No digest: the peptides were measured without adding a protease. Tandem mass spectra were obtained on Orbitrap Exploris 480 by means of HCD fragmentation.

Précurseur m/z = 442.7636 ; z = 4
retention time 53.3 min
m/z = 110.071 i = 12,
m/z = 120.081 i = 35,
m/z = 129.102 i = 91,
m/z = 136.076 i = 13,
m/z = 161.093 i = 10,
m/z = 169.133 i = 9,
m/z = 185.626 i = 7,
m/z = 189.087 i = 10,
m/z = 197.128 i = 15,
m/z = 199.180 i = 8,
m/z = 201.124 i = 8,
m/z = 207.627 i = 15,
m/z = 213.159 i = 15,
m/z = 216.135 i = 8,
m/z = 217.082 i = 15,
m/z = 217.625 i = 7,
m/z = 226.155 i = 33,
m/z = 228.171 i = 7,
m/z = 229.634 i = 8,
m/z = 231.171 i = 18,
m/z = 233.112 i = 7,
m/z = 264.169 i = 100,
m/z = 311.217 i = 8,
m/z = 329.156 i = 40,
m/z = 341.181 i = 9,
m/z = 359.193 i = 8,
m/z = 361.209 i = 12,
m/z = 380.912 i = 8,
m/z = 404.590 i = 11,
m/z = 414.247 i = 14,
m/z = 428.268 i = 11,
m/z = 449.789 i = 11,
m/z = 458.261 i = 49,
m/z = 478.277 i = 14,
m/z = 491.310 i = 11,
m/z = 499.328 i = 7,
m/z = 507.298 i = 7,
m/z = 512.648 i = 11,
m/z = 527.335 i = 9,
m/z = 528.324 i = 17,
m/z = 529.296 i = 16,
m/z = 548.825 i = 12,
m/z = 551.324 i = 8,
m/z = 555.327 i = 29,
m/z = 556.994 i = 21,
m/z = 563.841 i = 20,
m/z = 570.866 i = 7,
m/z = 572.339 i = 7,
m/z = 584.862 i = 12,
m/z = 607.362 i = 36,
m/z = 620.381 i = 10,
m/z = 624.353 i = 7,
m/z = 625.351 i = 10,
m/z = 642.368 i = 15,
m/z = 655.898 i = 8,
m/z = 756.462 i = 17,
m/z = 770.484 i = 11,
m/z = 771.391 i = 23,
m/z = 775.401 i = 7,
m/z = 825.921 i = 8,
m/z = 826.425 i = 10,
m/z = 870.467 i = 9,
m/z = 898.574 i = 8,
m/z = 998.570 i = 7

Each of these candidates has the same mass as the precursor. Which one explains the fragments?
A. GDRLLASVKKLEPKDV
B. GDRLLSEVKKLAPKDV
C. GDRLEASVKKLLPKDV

GDRLLSEVKKLAPKDV, candidate B. For the b and y ions, the match counts are 10 for A, 20 for B and 7 for C.

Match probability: 0.99
Interpreted peaks: y4 2+ = 229.634, y2 = 233.112, b3 = 329.156, internal PKD = 341.181, y3 = 361.209, y8 2+ = 449.789, y4 = 458.261, y9 2+ = 499.328, b14 3+ = 512.648, a5 = 527.335, y5 = 529.296, b5 = 555.327, b10 2+ = 563.841, y11 2+ = 607.362, b11 2+ = 620.381, b6-H2O = 624.353, y6-NH3 = 625.351, b6 = 642.368, b12 2+ = 655.898, y7 = 770.484, b7 = 771.391, b8 = 870.467, y8 = 898.574, b9 = 998.570